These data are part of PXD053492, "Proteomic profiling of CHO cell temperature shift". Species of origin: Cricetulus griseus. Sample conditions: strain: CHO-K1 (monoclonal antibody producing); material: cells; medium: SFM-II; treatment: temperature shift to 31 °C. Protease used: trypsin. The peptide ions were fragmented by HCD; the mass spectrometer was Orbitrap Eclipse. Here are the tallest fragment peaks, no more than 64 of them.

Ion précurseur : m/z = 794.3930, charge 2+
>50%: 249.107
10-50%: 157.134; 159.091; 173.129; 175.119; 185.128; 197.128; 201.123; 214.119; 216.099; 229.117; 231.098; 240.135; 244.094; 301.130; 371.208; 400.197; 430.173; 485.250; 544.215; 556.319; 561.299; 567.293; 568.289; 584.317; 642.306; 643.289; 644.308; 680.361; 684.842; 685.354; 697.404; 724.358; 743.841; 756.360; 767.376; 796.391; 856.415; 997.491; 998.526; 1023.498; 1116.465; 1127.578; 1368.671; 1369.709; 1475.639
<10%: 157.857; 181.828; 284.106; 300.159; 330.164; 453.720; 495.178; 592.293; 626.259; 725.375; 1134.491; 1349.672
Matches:
* AIWNVINWENVTE | confident, 99%
Elemental formula: C73H106N18O22 | Calculated monoisotopic mass: 1586.7729 Da | Precursor mass error: -0.9 ppm | Matched intensity: 38% | Backbone bonds with an ion: 6 of 12 | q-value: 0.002 | Residues whose order the peaks leave open: A1-I2, N7-V11, T12-E13
Ion assignments: 157.134 -> a2; 159.091 -> imm W; 185.128 -> b2; 231.098 -> y2-H2O; 249.107 -> y2; 330.164 -> y3-H2O; 371.208 -> b3; 400.197 -> int WNV; 430.173 -> int NWE; 485.250 -> b4; 544.215 -> int NWEN; 556.319 -> a5; 567.293 -> b5-NH3; 584.317 -> b5; 697.404 -> b6